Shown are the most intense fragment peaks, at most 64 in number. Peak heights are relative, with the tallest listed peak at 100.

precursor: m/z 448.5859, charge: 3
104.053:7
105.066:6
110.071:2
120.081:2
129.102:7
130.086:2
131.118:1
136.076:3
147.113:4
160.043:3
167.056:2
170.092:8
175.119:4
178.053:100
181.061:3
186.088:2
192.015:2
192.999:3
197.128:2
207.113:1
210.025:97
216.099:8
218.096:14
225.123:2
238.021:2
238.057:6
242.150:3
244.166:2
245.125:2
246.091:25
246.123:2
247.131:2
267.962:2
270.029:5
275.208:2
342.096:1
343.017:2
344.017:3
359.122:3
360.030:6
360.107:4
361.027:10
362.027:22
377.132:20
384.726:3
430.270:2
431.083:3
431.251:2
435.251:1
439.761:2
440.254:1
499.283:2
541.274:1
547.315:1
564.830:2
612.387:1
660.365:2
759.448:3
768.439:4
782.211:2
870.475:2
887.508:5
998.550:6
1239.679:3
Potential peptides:
- SQLQQFSHIKK [0.90]
Modifications: none
Formula: C60H98N18O17
Calculated monoisotopic mass: 1342.7357 Da
Error: +0.1 ppm
Intensity explained: 12%
Source protein: Zinc finger CCCH domain-containing protein 4 (Zc3h4, Q6ZPZ3)
Order not fixed by the main ion series: S1-Q2, L3-Q4, S7-I9
Matched peaks:
110.07 imm H
120.08 imm F
129.10 y(1)-H2O
130.09 y(1)-NH3
147.11 y(1)
216.10 b(2)
275.21 y(2)
435.25 y(7)-H2O^2
499.28 y(8)-H2O^2
564.83 y(9)^2
612.39 y(5)
759.45 y(6)
870.48 y(7)-NH3
887.51 y(7)
998.55 y(8)-NH3
1239.68 y(10)-NH3

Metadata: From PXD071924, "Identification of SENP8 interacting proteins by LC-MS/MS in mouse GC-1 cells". The sample derives from Mus musculus. Recorded for this sample: strain: GC-1 spermatogonial cell line; material: cell lysate; genotype: Flag-SENP8 overexpression; extract: anti-Flag immunoprecipitation, in-gel digest. The proteins had been digested by trypsin. Note that the instrument was Orbitrap Fusion Lumos. Fragment m/z values are singly charged equivalents where a charge could be assigned, and as recorded otherwise.